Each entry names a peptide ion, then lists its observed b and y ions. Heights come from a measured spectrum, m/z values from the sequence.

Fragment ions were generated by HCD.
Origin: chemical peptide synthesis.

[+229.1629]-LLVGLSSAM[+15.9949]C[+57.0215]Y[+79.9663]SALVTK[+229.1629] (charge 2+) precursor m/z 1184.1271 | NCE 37
-----
343.254 / 780 <b1>
376.276 / 540 <y1>
456.338 / 1000 <b2>
477.323 / 750 <y2>
555.407 / 630 <b3>
576.392 / 430 <y3>
612.428 / 530 <b4>
689.476 / 200 <y4>
725.512 / 360 <b5>
760.513 / 140 <y5>
812.544 / 220 <b6>
847.545 / 150 <y6>
899.576 / 130 <b7>
970.613 / 140 <b8>
1090.575 / 70 <y7>
1117.649 / 40 <b9>
1250.605 / 40 <y8>
1397.641 / 10 <y9>
-----

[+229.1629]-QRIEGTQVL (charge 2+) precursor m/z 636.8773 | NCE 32
-----
132.102 / 50 <y1>
231.170 / 100 <y2>
358.229 / 20 <b1>
359.229 / 10 <y3>
378.732 / 160 <b4 2+>
407.243 / 20 <b5 2+>
457.766 / 60 <b6 2+>
458.267 / 30 <y8 2+>
514.330 / 20 <b2>
521.796 / 1000 <b7 2+>
571.330 / 580 <b8 2+>
627.414 / 10 <b3>
756.457 / 30 <b4>
914.526 / 30 <b6>
915.526 / 20 <y8>
1042.584 / 90 <b7>
1141.653 / 10 <b8>
-----

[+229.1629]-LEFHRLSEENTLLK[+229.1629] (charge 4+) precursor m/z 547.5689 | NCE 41
-----
245.184 / 20 <y2 2+>
343.254 / 60 <b1>
371.552 / 20 <b7 3+>
376.276 / 710 <y1>
378.716 / 10 <b4 2+>
414.566 / 20 <b8 3+>
456.766 / 90 <b5 2+>
457.580 / 30 <b9 3+>
472.297 / 130 <b2>
489.360 / 1000 <y2>
495.595 / 20 <b10 3+>
513.308 / 30 <b6 2+>
556.824 / 60 <b7 2+>
602.444 / 120 <y3>
619.365 / 60 <b3>
621.346 / 200 <b8 2+>
685.867 / 310 <b9 2+>
703.492 / 10 <y4>
742.888 / 440 <b10 2+>
756.424 / 40 <b4>
793.412 / 50 <b11 2+>
-----

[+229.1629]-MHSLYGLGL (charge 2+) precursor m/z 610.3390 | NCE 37
-----
132.102 / 122 <y1>
189.123 / 354 <y2>
302.207 / 24 <y3>
349.696 / 500 <b4 2+>
359.229 / 12 <y4>
361.211 / 171 <b1>
431.228 / 244 <b5 2+>
459.739 / 695 <b6 2+>
498.270 / 366 <b2>
516.281 / 37 <b7 2+>
544.792 / 24 <b8 2+>
585.302 / 1000 <b3>
698.386 / 549 <b4>
861.449 / 195 <b5>
918.471 / 500 <b6>
1031.555 / 37 <b7>
1088.576 / 24 <b8>
-----

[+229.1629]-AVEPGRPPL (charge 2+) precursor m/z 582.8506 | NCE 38
-----
229.155 / 500 <y2>
270.169 / 10 <y5 2+>
301.207 / 410 <b1>
326.207 / 1000 <y3>
400.276 / 330 <b2>
420.250 / 720 <b6 2+>
468.777 / 30 <b7 2+>
482.309 / 10 <y4>
517.303 / 10 <b8 2+>
529.318 / 860 <b3>
626.371 / 20 <b4>
636.383 / 480 <y6>
683.393 / 110 <b5>
765.425 / 80 <y7>
839.494 / 60 <b6>
864.494 / 110 <y8>
936.546 / 40 <b7>
-----